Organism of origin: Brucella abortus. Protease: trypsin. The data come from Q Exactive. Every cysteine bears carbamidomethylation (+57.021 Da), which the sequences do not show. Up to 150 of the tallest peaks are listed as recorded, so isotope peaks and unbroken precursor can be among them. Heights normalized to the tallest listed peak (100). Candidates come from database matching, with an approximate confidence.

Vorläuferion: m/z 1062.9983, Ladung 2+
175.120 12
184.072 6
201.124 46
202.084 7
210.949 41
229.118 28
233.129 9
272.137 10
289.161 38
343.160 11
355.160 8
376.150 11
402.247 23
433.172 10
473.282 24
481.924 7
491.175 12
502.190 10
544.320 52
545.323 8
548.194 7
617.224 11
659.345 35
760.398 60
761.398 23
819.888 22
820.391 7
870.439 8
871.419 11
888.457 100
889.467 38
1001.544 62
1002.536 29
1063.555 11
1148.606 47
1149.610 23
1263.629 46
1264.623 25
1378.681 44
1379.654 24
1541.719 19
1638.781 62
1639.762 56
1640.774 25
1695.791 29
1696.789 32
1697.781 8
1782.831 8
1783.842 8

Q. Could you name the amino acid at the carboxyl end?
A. That is arginine (R).

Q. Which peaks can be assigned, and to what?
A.
- 175.120: y1 +R
- 289.161: y2 +N
- 402.247: y3 +I
- 473.282: y4 +A
- 544.320: y5 +A
- 659.345: y6 +D
- 760.398: y7 +T
- 888.457: y8 +Q
- 1001.544: y9 +I
- 1148.606: y10 +F
- 1263.629: y11 +D
- 1378.681: y12 +D
- 1541.719: y13 +Y
- 1638.781: y14 +P
- 819.888: y14^2+
- 1695.791: y15 +G
- 1782.831: y16 +S
- 229.118: b2 +DI
- 343.160: b3 +N
- 272.137: y2-17
- 870.439: y8-18
- 871.419: y8-17
- 201.124: a2
- 184.072: int. NS-18
- 202.084: int. NS
- 376.150: int. PYD
- 433.172: int. GPYD
- 491.175: int. PYDD
- 545.323: y5 iso1
- 761.398: y7 iso1
- 820.391: y14^2+ iso1
- 889.467: y8 iso1
- 1149.610: y10 iso1
- 1264.623: y11 iso1
- 1696.789: y15 iso1
- 1697.781: y15 iso2
- 1783.842: y16 iso1

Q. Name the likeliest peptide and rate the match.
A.
1. DINSGPYDDFIQTDAAINR - 0.99

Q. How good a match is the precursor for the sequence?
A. Referenced to the computed m/z of 1062.9953, the error is +2.9 ppm.